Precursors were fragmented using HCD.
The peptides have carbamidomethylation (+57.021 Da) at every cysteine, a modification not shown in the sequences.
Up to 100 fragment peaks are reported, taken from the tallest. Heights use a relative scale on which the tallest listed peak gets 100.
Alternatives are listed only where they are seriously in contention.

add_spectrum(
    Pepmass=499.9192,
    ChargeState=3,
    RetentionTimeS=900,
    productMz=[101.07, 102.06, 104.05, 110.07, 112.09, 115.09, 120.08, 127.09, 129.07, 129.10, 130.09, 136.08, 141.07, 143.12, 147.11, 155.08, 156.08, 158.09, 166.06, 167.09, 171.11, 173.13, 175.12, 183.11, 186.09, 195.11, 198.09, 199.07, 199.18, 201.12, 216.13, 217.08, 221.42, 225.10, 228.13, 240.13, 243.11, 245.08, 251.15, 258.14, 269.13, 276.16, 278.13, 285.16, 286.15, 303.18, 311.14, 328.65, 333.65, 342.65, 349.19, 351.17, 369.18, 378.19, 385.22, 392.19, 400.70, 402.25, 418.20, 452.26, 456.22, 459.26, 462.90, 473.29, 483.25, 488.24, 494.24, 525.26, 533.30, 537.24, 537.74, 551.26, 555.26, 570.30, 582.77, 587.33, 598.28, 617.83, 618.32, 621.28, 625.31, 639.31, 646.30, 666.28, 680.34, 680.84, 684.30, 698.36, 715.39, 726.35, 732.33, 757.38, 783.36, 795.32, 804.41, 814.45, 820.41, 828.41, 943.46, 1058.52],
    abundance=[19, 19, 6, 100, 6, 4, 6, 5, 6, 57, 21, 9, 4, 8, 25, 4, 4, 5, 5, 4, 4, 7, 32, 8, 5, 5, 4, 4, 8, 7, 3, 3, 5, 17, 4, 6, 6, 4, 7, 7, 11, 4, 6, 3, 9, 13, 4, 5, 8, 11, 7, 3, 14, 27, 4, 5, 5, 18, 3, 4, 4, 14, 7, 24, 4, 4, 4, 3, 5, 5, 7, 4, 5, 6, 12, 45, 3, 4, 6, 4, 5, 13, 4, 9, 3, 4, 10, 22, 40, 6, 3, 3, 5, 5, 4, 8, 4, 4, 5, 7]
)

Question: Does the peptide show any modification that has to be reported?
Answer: No, there is none to report.

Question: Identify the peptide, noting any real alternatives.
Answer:
- HSSKDEVQNAVQR	very high, 99%

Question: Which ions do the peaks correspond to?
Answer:
110.07: H immonium
587.33: y(5)
715.39: y(6)
175.12: y(1)
473.29: y(4)
698.36: y(6)-NH3
101.07: Q immonium
102.06: E immonium
402.25: y(3)
225.10: b(2)
303.18: y(2)
342.65: b(6) 2+
269.13: b(5)-H2O 2+
684.30: b(6)
286.15: y(2)-NH3
666.28: b(6)-H2O
333.65: b(6)-H2O 2+
143.12: internal AV-CO
814.45: y(7)
1058.52: y(9)
243.11: internal QN
570.30: y(5)-NH3
112.09: R-NH3 immonium
158.09: y(1)-NH3
555.26: b(5)
392.19: b(7) 2+
537.24: b(5)-H2O
186.09: internal NA
783.36: b(7)
680.84: y(12) 2+
245.08: internal DE
228.13: internal VQ
456.22: b(8) 2+
494.24: parent-NH3 3+
171.11: internal AV
385.22: y(3)-NH3
216.13: internal SK
285.16: internal NAV
217.08: internal DE-CO
418.20: internal SSKD

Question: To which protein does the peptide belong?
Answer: Collagen alpha-3(VI) chain (COL6A3, P12111), residues 1289 to 1301.

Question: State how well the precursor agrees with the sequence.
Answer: Using the theoretical m/z of 499.9183, one obtains an error of +1.7 ppm.